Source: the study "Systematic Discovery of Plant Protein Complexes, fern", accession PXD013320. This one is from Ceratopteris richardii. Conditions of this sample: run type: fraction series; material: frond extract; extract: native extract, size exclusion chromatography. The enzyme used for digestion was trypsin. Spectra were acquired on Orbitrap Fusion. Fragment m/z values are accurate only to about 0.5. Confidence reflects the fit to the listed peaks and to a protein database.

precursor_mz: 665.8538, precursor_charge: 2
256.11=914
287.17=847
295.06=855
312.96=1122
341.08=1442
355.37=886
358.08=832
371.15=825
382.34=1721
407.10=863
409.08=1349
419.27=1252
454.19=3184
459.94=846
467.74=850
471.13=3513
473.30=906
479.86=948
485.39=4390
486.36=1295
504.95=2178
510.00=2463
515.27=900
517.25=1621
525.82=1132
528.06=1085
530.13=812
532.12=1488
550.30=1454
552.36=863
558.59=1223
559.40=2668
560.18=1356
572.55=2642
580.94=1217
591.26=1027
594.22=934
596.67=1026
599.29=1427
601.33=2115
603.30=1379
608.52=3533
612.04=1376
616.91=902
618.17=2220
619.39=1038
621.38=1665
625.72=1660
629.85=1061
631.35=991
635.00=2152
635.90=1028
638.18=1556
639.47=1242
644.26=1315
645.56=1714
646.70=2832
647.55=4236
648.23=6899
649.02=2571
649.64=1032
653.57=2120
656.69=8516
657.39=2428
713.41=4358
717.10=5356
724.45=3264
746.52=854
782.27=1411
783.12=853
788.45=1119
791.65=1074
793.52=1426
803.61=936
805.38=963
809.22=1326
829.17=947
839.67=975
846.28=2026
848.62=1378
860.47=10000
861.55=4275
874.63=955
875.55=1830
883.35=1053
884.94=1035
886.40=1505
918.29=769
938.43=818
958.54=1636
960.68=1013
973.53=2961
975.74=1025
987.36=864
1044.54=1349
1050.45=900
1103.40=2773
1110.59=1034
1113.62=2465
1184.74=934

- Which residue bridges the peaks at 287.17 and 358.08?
  The spacing of 70.91 matches alanine (A), whose residue mass is 71.04.

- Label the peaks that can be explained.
  287.17 [b3], 341.08 [b4-NH3], 358.08 [b4], 454.19 [b5-NH3], 471.13 [b5], 485.39 [y5], 486.36 [y5 isotope], 618.17 [b6], 656.69 [precursor-H2O++], 713.41 [y7], 846.28 [b8], 860.47 [y8], 861.55 [y8 isotope], 973.53 [y9], 1044.54 [y10], 1113.62 [b11]

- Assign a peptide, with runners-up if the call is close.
  GNDALFDIPAVAK
Confidence: confident

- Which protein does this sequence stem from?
  MD-2-related lipid-recognition domain-containing protein (KP509_24G067400, A0A8T2RVG2), residues 56 to 68.